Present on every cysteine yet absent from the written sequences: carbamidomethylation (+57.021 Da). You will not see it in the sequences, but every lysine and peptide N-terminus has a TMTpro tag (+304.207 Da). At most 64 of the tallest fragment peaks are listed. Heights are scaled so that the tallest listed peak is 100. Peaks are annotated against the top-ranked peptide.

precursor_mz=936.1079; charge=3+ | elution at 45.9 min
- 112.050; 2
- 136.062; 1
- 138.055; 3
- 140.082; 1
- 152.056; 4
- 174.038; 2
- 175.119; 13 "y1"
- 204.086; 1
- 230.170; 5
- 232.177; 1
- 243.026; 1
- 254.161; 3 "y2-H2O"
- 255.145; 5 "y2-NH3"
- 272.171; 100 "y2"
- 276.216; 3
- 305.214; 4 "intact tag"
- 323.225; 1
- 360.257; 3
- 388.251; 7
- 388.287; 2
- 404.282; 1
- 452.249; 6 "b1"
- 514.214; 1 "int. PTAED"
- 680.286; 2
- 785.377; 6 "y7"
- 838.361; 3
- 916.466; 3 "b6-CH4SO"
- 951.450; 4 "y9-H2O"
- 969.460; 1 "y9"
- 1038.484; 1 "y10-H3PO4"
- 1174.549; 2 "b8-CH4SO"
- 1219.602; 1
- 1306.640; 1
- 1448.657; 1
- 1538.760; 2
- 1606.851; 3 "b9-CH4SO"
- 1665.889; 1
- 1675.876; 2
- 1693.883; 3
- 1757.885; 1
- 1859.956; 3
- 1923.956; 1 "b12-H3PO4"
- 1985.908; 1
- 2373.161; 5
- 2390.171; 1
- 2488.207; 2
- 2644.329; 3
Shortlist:
- M[+15.9949]PTQSDEEKS[+79.9663]PSPTAEDPR | 45%
- M[+15.9949]PTQSDEEKSPS[+79.9663]PTAEDPR | 40%
The site of the modification is ambiguous.
Source protein: Metastasis-associated protein MTA3 (Mta3, Q924K8); Precursor neutral mass: 2805.302 Da

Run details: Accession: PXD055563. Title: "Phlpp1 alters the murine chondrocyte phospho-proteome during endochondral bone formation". This sample is of Mus musculus origin. Sample conditions: material: chondrocytes; extract: phosphopeptide enriched (Fe-NTA); fraction: 02. Peptides were generated by digestion with trypsin. The spectra were recorded on Orbitrap Fusion Lumos.